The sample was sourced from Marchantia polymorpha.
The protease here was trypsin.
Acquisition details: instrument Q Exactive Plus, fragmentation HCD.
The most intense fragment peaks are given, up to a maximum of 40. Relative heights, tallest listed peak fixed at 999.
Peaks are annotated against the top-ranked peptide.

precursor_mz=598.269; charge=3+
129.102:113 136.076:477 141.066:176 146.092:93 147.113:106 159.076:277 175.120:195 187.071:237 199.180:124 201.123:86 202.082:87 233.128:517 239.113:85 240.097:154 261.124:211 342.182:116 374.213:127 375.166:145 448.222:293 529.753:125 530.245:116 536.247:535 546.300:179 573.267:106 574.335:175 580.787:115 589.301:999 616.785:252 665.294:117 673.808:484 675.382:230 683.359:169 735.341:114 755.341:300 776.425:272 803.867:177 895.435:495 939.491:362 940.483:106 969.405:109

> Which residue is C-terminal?
R, that is, arginine.

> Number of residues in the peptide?
16 amino acid residues.

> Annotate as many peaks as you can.
175.120	y1
546.300	y5
683.359	y6
342.182	y6++
895.435	y8
448.222	y8++
529.753	y9++
573.267	y10++
616.785	y11++
673.808	y12++
755.341	y13++
803.867	y14++
536.247	y14+++
187.071	b2
665.294	y12-NH3++
159.076	a2
202.082	NS internal
233.128	PY-CO internal
261.124	PY internal
375.166	PYN internal
136.076	Imm-Y

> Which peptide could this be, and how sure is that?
{"GEPYNSSYPDHGQVSR": "99%"}
Probable co-eluting peptide: QQYTTSLAQR (2+), giving y3 374.213, y5 574.335, y6 675.382, y7 776.425, y8 939.491